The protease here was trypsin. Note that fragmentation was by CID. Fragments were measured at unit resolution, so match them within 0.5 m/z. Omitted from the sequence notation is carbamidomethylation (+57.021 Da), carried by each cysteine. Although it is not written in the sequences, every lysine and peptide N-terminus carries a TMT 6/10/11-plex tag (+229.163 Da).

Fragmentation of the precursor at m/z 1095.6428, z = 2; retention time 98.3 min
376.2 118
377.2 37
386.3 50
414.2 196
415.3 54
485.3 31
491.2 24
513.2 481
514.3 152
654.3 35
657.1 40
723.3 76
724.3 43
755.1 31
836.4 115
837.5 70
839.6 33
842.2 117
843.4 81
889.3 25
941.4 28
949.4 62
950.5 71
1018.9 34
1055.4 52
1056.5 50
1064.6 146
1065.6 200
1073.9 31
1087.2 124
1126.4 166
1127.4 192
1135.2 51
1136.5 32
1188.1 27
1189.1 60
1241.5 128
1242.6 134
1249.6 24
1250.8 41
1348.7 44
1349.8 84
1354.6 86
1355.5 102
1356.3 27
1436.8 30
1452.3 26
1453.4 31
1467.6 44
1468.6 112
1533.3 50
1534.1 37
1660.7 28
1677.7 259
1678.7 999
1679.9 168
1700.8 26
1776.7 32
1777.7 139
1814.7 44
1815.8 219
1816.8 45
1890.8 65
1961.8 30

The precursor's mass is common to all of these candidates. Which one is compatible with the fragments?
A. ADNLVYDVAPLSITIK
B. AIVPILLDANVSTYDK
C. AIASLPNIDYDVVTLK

B fits best. Matched b and y ions by option: 3 for A, 25 for B and 6 for C.

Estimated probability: 0.99
Fragment ions:
* 376.2 = y1
* 377.2 = y1 M+1
* 386.3 = a2
* 414.2 = b2
* 415.3 = b2 M+1
* 485.3 = a3
* 491.2 = y2
* 513.2 = b3
* 514.3 = b3 M+1
* 654.3 = y3
* 723.3 = b5
* 724.3 = b5 M+1
* 836.4 = b6
* 837.5 = b6 M+1
* 842.2 = y5
* 843.4 = y5 M+1
* 941.4 = y6
* 949.4 = b7
* 1055.4 = y7
* 1064.6 = b8
* 1126.4 = y8
* 1241.5 = y9
* 1249.6 = b10
* 1348.7 = b11
* 1354.6 = y10
* 1467.6 = y11
* 1660.7 = y13-NH3
* 1677.7 = y13
* 1776.7 = y14